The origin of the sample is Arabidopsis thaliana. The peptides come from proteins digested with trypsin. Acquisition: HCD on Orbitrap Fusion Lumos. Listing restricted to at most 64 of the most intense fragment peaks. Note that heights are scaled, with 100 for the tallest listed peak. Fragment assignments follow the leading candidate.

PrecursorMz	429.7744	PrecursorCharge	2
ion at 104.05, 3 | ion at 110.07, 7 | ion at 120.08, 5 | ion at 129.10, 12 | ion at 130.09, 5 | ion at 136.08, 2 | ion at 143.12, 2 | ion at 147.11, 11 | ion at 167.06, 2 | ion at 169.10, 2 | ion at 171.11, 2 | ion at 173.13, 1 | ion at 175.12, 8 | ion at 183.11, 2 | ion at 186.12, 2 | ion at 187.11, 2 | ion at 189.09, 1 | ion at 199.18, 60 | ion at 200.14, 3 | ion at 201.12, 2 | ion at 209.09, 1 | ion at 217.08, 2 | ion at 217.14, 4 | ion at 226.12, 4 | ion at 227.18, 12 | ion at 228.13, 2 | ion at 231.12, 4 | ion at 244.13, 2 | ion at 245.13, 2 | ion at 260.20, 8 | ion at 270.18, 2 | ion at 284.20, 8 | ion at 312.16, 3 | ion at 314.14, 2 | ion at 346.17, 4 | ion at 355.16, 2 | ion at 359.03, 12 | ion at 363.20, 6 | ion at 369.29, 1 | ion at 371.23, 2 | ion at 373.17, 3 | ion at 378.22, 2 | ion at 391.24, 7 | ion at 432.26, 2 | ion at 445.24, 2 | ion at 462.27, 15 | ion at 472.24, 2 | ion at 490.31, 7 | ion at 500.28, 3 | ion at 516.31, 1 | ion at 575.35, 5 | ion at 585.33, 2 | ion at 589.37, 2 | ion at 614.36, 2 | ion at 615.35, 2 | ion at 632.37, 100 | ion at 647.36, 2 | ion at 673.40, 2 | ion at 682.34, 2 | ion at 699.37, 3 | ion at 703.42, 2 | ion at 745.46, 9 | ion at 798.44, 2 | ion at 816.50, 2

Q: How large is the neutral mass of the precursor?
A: 857.534 Da, obtained as 2 × (m/z − 1.00728).

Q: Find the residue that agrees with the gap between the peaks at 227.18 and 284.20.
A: Observed difference: 57.02. Matching residue: glycine (G). Residue mass: 57.02.

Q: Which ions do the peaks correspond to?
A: 175.12 = y_1 +R, 363.20 = y_3 +TS, 462.27 = y_4 +V, 575.35 = y_5 +L, 632.37 = y_6 +G, 745.46 = y_7 +I, 227.18 = b_2 +LI, 284.20 = b_3 +G, 245.13 = y_2-NH3, 346.17 = y_3-NH3, 445.24 = y_4-NH3, 614.36 = y_6-H2O, 615.35 = y_6-NH3, 199.18 = a_2, 143.12 = internal-IG-CO, 171.11 = internal-IG, 173.13 = internal-VT-CO, 183.11 = internal-VT-H2O, 189.09 = internal-TS, 201.12 = internal-VT, 270.18 = internal-GLV, 371.23 = internal-GLVT

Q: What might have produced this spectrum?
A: LIGLVTSR - 99%
Probable co-eluting peptide: VDKELNVVMIK (3+), giving 147.11 = y_1, 260.20 = y_2, 391.24 = y_3, 472.24 = b_4, 490.31 = y_4, 585.33 = b_5, 589.37 = y_5, 699.37 = b_6, 703.42 = y_6, 798.44 = b_7, 816.50 = y_7